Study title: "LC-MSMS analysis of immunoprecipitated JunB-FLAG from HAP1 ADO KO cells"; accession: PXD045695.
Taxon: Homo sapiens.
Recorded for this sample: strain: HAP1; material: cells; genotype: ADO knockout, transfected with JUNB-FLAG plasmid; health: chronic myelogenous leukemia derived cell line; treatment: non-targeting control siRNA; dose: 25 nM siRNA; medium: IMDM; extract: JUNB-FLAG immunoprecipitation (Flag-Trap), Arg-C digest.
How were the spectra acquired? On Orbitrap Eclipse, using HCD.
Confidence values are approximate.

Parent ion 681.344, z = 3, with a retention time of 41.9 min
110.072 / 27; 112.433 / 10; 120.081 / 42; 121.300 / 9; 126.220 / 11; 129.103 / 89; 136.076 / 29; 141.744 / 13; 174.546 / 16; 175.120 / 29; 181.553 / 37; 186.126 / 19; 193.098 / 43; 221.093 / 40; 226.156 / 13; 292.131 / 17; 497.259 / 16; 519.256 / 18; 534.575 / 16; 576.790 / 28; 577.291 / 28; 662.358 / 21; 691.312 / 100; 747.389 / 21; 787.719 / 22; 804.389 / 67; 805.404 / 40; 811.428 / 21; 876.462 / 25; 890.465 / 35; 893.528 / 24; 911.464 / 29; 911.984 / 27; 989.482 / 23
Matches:
1) GYAEKLIDYGKLGDTNER, almost certain
Modified residues: none; Formula: C89H140N24O31; Calculated mass: 2041.0116 Da; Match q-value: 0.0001; Protein's organism: Homo sapiens; Observed mass: 2041.010 Da; Stretches of unproven order: G1-Y2, I7-D8, Y9-K11, G13-D14, T15-E17
Matched peaks:
136.076  imm Y
175.120  y1+
186.126  GK internal
193.098  a2+
221.093  b2+
292.131  b3+
519.256  y4+
576.790  y10++
577.291  y10++ iso1
662.358  b6+
691.312  y6+
747.389  y13++
804.389  y7+
811.428  y14++
890.465  b8+
911.464  y16++